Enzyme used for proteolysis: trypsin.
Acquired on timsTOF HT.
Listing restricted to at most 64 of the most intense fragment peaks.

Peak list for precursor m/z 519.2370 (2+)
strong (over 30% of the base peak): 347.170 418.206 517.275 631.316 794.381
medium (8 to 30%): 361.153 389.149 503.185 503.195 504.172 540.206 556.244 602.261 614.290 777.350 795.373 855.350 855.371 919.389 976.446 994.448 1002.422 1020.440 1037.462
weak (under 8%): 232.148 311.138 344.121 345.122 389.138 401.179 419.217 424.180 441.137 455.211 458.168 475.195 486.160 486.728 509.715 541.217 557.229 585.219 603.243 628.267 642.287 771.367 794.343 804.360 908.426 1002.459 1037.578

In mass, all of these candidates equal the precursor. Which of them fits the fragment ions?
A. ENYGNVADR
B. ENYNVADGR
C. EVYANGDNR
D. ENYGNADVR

B: ENYNVADGR.

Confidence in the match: very strong, 99%
Annotated peaks:
347.170  y3+
389.149  b3-H2O+
401.179  y4-NH3+
418.206  y4+
503.185  b4-H2O+
504.172  b4-NH3+
517.275  y5+
602.261  b5-H2O+
603.243  b5-NH3+
614.290  y6-NH3+
631.316  y6+
777.350  y7-NH3+
794.381  y7+
908.426  y8+
1037.462  prec+